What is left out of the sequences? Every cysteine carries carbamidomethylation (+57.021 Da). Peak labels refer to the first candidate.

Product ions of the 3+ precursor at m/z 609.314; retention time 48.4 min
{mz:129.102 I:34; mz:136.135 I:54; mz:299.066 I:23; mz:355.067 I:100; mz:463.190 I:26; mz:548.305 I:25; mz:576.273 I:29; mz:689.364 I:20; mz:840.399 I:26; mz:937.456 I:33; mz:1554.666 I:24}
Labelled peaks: [(548.305, "y5"), (840.399, "y7 +YE"), (937.456, "y8 +P"), (463.190, "b4"), (576.273, "b5 +I"), (689.364, "b6 +L"), (129.102, "y1-H2O")]
Best hit: GHHMILVTPYEGDKTK - good
Mods: none; Molecular formula: C81H128N22O24S; Monoisotopic mass: 1824.9193 Da; Intensity explained: 49%; Cleavages seen: 6 of 15; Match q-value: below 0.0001; Source protein: Acyltransferase 3 domain-containing protein (SP_2057, A0A0H2URY7); Residues: 510-525

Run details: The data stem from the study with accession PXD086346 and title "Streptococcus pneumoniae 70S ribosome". The origin of the sample is Streptococcus pneumoniae TIGR4. Recorded for this sample: strain: TIGR4; material: purified 70S ribosome; genotype: wild type; extract: in-gel trypsin digest, three gel slices. Cleaved with trypsin. Acquisition instrument: Q Exactive HF.